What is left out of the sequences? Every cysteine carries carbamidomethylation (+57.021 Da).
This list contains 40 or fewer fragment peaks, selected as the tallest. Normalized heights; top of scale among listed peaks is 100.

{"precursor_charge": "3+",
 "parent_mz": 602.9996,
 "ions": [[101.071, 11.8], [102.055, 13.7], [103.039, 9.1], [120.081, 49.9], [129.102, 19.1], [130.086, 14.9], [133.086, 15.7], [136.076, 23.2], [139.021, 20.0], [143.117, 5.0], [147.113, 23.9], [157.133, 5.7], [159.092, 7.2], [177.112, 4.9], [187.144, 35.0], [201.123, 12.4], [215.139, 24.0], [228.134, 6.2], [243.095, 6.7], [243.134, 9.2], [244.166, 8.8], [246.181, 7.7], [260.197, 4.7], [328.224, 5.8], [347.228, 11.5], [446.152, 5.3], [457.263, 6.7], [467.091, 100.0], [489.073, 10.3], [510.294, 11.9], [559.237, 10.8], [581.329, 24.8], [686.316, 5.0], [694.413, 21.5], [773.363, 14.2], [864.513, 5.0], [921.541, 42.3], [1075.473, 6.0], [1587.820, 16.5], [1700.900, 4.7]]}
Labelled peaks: 147.113 (y1 +K), 260.197 (y2 +L), 347.228 (y3 +S), 510.294 (y4 +Y), 581.329 (y5 +A), 694.413 (y6 +L), 864.513 (y8 +GL), 921.541 (y9 +G), 215.139 (b2 +TI), 328.224 (b3 +L), 457.263 (b4 +E), 773.363 (b7 +SND), 129.102 (y1-18), 130.086 (y1-17), 187.144 (a2), 201.123 (internal SL), 228.134 (internal IGG), 243.134 (internal LE), 446.152 (internal ESND), 102.055 (E immonium), 136.076 (Y immonium)
Candidates, best first:
1. TILESNDIGGLLAYSLK: 0.99
Modified residues: none
Chemical formula: C81H135N19O27
Calculated monoisotopic mass: 1805.9775 Da
Precursor mass error: -0.3 ppm
Bonds covered: 12 of 16
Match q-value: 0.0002
Protein match: 26S proteasome non-ATPase regulatory subunit 1 (psmd1, F1QK93)
Protein positions: 167-183
Taxon: Danio rerio
Precursor neutral mass: 1805.977 Da
Order taken from the database: T1-I2, S5-D7, G10-L11

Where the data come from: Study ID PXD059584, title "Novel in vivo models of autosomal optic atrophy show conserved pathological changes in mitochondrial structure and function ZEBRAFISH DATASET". The biological source of the sample is Danio rerio. Sample details: material: larval heads. The protease here was trypsin. Which instrument? Q Exactive. Processing: isotope clusters collapsed and converted to charge 1; other peaks left as measured.